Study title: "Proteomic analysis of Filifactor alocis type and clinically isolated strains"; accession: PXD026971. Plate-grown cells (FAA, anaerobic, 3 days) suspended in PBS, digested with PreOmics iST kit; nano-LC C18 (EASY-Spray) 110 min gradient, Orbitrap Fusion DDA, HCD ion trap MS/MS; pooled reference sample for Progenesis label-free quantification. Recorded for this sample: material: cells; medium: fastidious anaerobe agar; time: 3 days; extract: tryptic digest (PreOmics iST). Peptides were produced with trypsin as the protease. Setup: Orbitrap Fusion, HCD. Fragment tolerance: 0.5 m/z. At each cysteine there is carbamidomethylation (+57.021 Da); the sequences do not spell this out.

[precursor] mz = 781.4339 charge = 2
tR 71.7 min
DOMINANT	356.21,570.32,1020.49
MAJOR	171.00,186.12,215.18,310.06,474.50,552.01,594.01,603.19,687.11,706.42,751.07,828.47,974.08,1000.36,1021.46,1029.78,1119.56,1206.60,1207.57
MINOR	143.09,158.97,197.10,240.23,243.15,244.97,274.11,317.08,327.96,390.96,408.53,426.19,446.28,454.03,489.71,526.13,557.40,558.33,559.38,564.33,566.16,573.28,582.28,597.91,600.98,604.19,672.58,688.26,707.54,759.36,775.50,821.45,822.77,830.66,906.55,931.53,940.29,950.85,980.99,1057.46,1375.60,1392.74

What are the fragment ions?
- 317.08: y_3
- 446.28: y_4
- 706.42: y_6
- 906.55: y_8
- 1020.49: y_9
- 1119.56: y_10
- 1206.60: y_11
- 171.00: b_2
- 356.21: b_4
- 426.19: b_5-NH3
- 143.09: a_2
- 1021.46: y_9 13C

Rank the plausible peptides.
AVGQSVNTVFIEVAK (99%)